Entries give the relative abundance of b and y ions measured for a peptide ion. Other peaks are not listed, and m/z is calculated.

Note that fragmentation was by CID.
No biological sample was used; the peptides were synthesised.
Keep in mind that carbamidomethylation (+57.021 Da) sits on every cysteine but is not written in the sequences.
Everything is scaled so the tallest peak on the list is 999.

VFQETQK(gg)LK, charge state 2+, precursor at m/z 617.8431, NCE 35
247.144	260	b2
260.197	170	y2
315.700	60	y4^2
366.224	50	y5^2
375.203	260	b3
430.745	180	y6^2
488.248	180	b7^2
494.775	999	y7^2
502.335	420	y3
504.245	280	b4
544.790	170	b8^2
568.309	889	y8^2
605.293	310	b5
630.393	330	y4
731.441	879	y5
733.352	190	b6
860.484	929	y6
975.489	150	b7
988.542	729	y7
1088.573	619	b8
1135.611	50	y8

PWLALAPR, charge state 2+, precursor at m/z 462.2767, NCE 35
175.119	30	y1
272.172	80	y2
284.139	669	b2
343.209	260	y3
397.223	340	b3
413.750	20	y7^2
456.293	320	y4
468.261	80	b4
527.330	599	y5
581.345	130	b5
640.414	999	y6
652.382	40	b6
826.493	90	y7

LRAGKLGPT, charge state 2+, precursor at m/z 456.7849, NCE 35
217.118	807	y2
270.192	230	b2
274.140	230	y3
320.219	38	b6^2
341.230	77	b3
348.729	96	b7^2
387.224	115	y4
397.256	461	b8^2
398.251	96	b4
400.243	96	y8^2
515.319	38	y5
526.346	634	b5
572.340	77	y6
639.430	768	b6
643.377	480	y7
696.452	999	b7
793.504	38	b8

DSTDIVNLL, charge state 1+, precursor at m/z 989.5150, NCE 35
419.141	20	b4
458.297	30	y4
532.225	50	b5
631.293	140	b6
686.408	10	y6
745.336	90	b7
787.456	10	y7
858.420	999	b8

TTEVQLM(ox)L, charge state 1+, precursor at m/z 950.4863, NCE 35
332.145	20	b3
392.221	50	y3
431.214	30	b4
520.280	140	y4
559.272	100	b5
619.348	230	y5
672.356	320	b6
748.391	70	y6
819.392	999	b7

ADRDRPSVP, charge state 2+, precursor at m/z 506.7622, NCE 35
215.139	10	y2
307.654	30	b5^2
343.172	30	b3
356.180	30	b6^2
399.224	110	y4
413.730	999	y7^2
449.230	310	b8^2
458.199	779	b4
471.244	30	y8^2
555.325	250	y5
614.300	80	b5
670.352	50	y6

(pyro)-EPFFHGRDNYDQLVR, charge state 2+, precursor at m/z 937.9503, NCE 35
387.271	10	y3
503.229	20	b4
515.330	649	y4
541.744	20	b9^2
618.310	10	y10^2
623.275	30	b10^2
630.357	30	y5
640.288	110	b5
680.789	160	b11^2
686.839	50	y11^2
697.309	30	b6
744.818	350	b12^2
760.374	40	y12^2
793.420	50	y6
801.360	140	b13^2
833.908	60	y13^2
850.894	30	b14^2
853.410	70	b7
882.434	20	y14^2
907.463	529	y7
968.437	330	b8
1022.490	110	y8
1082.480	40	b9
1235.613	10	y10
1245.544	40	b10
1360.571	999	b11
1488.629	20	b12
1601.713	20	b13
1700.782	120	b14

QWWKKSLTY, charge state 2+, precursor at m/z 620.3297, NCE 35
283.129	20	y2
529.793	30	b8^2
611.340	999	y5
739.435	10	y6
925.514	20	y7

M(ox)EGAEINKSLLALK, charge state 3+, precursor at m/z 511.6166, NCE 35
147.113	30	y1
166.121	10	y3^2
260.197	80	y2
277.085	110	b2
279.205	50	y5^2
322.721	30	y6^2
331.234	190	y3
334.107	20	b3
386.768	40	y7^2
405.144	80	b4
444.318	859	y4
445.208	360	b8^2
488.724	50	b9^2
500.332	370	y9^2
534.186	250	b5
545.266	120	b10^2
557.402	220	y5
564.853	50	y10^2
600.372	50	y11^2
601.808	110	b11^2
628.882	490	y12^2
637.326	160	b12^2
644.434	999	y6
647.271	410	b6
693.869	130	b13^2
761.313	30	b7
772.529	20	y7
886.572	40	y8
889.408	30	b8

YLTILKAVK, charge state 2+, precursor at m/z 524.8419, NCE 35
246.181	10	y2
277.155	210	b2
317.218	70	y3
378.202	190	b3
386.768	300	y7^2
443.310	120	y8^2
445.313	100	y4
491.286	20	b4
558.397	180	y5
604.370	30	b5
671.481	170	y6
732.465	10	b6
772.529	999	y7
803.503	30	b7
885.613	40	y8
902.571	150	b8

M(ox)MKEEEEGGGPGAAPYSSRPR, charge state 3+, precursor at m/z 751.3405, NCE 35
279.083	97	b2
407.178	32	b3
431.730	161	y7^2
467.249	97	y8^2
502.767	32	y9^2
536.221	64	b4
579.804	97	y11^2
608.315	97	y12^2
636.826	129	y13^2
665.263	548	b5
695.784	32	b14^2
729.858	32	y15^2
794.306	483	b6
858.900	741	y17^2
862.453	97	y7
923.422	838	y18^2
987.469	999	y19^2
1061.549	97	y10

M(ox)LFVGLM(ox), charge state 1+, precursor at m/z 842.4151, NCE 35
261.127	50	b2
279.137	30	y2
336.159	80	y3
408.195	310	b3
435.227	519	y4
507.264	390	b4
564.285	210	b5
582.296	380	y5
677.369	999	b6
695.380	30	y6

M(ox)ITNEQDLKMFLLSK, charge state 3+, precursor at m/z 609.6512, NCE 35
234.145	20	y2
261.127	60	b2
347.229	10	y3
362.174	20	b3
433.762	30	y7^2
460.313	20	y4
490.304	120	y8^2
545.266	20	b9^2
547.818	20	y9^2
676.368	50	y11^2
684.320	20	b11^2
733.319	160	b6
738.422	40	y6
740.862	10	b12^2
783.913	999	y13^2
840.920	60	b14^2
848.345	100	b7
866.517	10	y7
961.430	10	b8

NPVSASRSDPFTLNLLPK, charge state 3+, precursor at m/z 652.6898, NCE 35
212.103	40	b2
244.166	70	y2
292.692	60	y5^2
311.171	90	b3
356.690	20	b7^2
357.250	30	y3
398.203	30	b4
399.758	20	y7^2
400.206	40	b8^2
457.720	220	b9^2
469.241	20	b5
470.334	30	y4
473.292	10	y8^2
506.246	30	b10^2
521.818	290	y9^2
556.273	20	b6
579.781	70	b11^2
584.377	90	y5
622.848	50	y11^2
630.304	120	b12^2
686.846	30	b13^2
697.461	90	y6
700.898	60	y12^2
712.374	30	b7
743.868	80	b14^2
744.414	170	y13^2
779.933	270	y14^2
798.508	150	y7
799.406	100	b8
800.410	180	b15^2
823.449	999	y15^2
856.952	90	b16^2
872.983	370	y16^2
905.478	20	b17^2
914.433	130	b9
921.510	30	y17^2
945.577	30	y8
1042.630	240	y9
1158.554	10	b11